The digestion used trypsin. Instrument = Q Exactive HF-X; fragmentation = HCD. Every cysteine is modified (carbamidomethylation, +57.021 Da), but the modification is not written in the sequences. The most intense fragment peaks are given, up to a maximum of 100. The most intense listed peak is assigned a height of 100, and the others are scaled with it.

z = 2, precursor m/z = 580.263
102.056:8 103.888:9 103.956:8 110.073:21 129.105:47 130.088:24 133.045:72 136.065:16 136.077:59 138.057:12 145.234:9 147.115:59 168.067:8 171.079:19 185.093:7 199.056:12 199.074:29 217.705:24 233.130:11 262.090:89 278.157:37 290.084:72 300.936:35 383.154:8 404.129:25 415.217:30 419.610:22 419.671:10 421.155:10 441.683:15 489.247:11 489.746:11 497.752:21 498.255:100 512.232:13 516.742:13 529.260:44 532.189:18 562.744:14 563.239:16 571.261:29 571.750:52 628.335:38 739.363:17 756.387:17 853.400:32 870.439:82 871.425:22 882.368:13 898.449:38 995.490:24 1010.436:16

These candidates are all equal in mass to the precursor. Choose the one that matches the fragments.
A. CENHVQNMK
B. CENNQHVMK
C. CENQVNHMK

C, namely CENQVNHMK. Matches (b and y ions) = 8 for A, 8 for B and 12 for C.

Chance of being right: 0.99
Interpreted peaks:
- y1, 147.115
- y2, 278.157
- y3, 415.217
- y4, 529.260
- y5, 628.335
- y6, 756.387
- y7, 870.439
- b2, 290.084
- b3, 404.129
- b4, 532.189
- b7, 882.368
- b7++, 441.683
- y1-H2O, 129.105
- y1-NH3, 130.088
- y4-NH3, 512.232
- y6-NH3, 739.363
- y7-NH3, 853.400
- a1, 133.045
- a2, 262.090
- parent-H2O++, 571.261
- parent-NH3++, 571.750
- int. NHM, 383.154
- imm(E), 102.056
- imm(H), 110.073